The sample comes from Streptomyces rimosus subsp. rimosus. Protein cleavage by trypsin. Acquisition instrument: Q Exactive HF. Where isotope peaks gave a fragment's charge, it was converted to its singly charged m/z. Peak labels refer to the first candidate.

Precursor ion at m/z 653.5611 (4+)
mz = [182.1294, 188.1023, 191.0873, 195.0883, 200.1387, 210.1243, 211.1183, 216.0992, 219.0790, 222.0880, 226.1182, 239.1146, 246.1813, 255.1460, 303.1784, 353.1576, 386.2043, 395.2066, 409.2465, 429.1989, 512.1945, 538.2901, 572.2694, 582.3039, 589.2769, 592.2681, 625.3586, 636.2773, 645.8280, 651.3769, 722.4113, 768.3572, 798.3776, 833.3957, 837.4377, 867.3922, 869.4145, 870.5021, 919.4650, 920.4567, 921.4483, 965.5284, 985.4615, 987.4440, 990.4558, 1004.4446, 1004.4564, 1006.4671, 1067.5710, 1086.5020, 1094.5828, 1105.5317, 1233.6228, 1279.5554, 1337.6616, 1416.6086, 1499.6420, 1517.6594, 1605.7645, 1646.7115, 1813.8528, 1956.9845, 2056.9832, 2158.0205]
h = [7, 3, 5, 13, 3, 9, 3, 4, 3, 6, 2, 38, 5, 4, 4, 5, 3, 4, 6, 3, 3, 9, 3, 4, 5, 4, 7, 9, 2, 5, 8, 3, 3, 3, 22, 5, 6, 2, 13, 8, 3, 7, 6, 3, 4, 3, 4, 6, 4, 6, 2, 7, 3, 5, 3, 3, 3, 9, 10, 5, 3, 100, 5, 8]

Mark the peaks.
246.1813 y2 +VK, 409.2465 y3 +Y, 538.2901 y4 +E, 651.3769 y5 +I, 722.4113 y6 +A, 837.4377 y7 +D, 965.5284 y8 +K, 1094.5828 y9 +E, 1337.6616 y12 +AGD, 1605.7645 y14 +HM, 1813.8528 y16 +AH, 2056.9832 y19 +SGV, 2158.0205 y20 +T, 239.1146 b2 +TH, 353.1576 b3 +N, 798.3776 b8, 869.4145 b9 +A, 1006.4671 b10 +H, 572.2694 b11++ +H, 1517.6594 b15, 1646.7115 b16 +E, 592.2681 b17+++ +K, 1499.6420 b15-H2O, 211.1183 a2, 429.1989 internal-DAIE

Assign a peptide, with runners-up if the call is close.
THNTTSGVAHHMAGDEKDAIEYVK
ID confidence: near certain
Also possible: none in contention

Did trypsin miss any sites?
1: after K17.

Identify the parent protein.
Propionyl-CoA carboxylase beta chain 5 (accD2, A0ABY3Z0A5), residues 226 to 249.

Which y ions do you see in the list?
y2, y3, y4, y5, y6, y7, y8, y9, y12, y14, y16, y19 and y20.

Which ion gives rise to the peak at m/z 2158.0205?
You are looking at y20 at m/z 2158.0205, which corresponds to the last 20 residues (TSGVAHHMAGDEKDAIEYVK), charge 1+.